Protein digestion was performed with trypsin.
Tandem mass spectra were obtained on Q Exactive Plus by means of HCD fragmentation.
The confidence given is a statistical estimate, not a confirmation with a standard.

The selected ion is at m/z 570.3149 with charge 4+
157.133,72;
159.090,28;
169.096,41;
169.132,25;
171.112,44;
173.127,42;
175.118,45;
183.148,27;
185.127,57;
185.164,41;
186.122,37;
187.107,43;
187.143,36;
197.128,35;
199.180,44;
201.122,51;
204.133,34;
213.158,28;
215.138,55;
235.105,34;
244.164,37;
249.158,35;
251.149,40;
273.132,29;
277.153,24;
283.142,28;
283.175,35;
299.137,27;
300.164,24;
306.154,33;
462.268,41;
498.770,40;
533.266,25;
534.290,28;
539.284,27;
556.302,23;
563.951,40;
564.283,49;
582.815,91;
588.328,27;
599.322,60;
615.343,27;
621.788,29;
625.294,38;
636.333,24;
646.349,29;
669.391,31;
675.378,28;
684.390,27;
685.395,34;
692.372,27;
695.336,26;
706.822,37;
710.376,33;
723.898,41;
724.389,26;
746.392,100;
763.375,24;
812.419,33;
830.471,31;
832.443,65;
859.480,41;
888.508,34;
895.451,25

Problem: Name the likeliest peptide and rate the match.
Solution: NWVRLYPGKPAHIFHVTSR (almost certain, 99%)

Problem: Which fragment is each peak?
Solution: {"y1": 175.12, "y4": 462.27, "y5": 599.32, "y5(2+)": 300.16, "y6": 746.39, "y7": 859.48, "y8(2+)": 498.77, "y9(2+)": 534.29, "y10(2+)": 582.82, "y12(2+)": 675.38, "y13(2+)": 723.90, "b4": 556.30, "b5": 669.39, "b6": 832.44, "b12(2+)": 710.38, "a2": 273.13, "internal-PGK": 283.18, "internal-PAH": 306.15, "imm(W)": 159.09}